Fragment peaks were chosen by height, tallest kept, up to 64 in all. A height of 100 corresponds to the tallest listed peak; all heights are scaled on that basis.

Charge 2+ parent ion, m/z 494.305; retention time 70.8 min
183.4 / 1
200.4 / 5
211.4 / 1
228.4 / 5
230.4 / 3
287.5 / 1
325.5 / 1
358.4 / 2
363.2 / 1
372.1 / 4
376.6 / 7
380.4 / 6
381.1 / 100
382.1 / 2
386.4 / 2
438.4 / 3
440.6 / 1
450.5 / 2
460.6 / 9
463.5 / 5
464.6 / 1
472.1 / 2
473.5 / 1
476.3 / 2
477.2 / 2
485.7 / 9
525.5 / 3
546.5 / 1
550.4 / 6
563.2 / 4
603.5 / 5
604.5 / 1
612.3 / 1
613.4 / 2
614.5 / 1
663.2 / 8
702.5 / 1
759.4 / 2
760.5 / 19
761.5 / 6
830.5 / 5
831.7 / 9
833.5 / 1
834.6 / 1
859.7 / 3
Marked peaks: 381.1 y5^2; 760.5 y5; 485.7 prec-H2O^2; 376.6 y1; 550.4 y3; 761.5 y5 isotope; 200.4 a2; 463.5 y2; 228.4 b2; 438.4 b4; 525.5 b5; 464.6 y2 isotope
Peptide candidates:
- NLPLSSK[TMT6plex] [0.95]
Modifications: a TMT 6/10/11-plex tag on K7; Formula: C41[13C]4H79N10[15N]O13; Bonds covered: 4 of 6; Source protein: Integrin beta-5 (Itgb5, O70309); Location: 91-97; Organism: Mus musculus; Observed mass: 986.595 Da; Residues the ladder does not order: N1-L2, P3-L4

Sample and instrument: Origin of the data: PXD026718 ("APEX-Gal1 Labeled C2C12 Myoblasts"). The sample was taken from Mus musculus. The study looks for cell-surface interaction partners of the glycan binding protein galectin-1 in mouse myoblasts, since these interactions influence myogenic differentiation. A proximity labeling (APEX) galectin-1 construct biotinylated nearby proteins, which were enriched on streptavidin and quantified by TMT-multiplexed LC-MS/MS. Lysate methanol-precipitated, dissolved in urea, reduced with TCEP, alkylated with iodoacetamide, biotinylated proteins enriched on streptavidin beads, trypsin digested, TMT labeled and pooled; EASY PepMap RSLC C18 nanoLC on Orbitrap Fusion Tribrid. Recorded for this sample: strain: C2C12; material: myoblast cells; treatment: APEX-galectin-1 proximity labeling; extract: streptavidin enrichment of biotinylated proteins. The sample was digested using trypsin. Acquisition: CID on Orbitrap Fusion. Fragment m/z values are accurate only to about 0.5.